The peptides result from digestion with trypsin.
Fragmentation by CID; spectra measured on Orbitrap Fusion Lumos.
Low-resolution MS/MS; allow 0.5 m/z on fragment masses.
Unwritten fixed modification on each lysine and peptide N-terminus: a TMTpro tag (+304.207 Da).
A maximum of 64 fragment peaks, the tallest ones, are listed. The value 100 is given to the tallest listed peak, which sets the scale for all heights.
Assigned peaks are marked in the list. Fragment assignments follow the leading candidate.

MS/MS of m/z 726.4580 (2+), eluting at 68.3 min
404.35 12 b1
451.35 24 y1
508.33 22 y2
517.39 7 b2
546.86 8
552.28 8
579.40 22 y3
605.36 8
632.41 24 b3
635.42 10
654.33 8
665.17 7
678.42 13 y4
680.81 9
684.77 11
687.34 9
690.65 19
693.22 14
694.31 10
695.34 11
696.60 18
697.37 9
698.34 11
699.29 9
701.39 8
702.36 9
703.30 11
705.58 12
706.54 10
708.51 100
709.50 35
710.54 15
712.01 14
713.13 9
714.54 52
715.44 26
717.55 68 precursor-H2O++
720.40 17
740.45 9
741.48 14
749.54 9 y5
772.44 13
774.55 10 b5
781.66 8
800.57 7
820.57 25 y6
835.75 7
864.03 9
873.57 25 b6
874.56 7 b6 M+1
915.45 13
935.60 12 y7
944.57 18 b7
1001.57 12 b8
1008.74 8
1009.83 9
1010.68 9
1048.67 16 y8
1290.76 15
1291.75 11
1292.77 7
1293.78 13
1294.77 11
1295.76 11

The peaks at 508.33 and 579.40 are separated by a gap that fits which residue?
The two peaks differ by 71.07; this matches alanine (A), residue mass 71.04.

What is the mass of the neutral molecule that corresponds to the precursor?
1450.901 Da; that is (m/z − 1.00728) times 2.

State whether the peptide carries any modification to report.
No reportable modification.

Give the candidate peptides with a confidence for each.
#1 VLDAAVAGK (prob. 99%)

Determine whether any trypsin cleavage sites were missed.
Missed cleavages: none.

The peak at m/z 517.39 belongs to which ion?
The ion at m/z 517.39 is b2, corresponding to the first 2 residues (VL), charge 1+.

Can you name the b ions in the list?
b1, b2, b3, b5, b6, b7 and b8.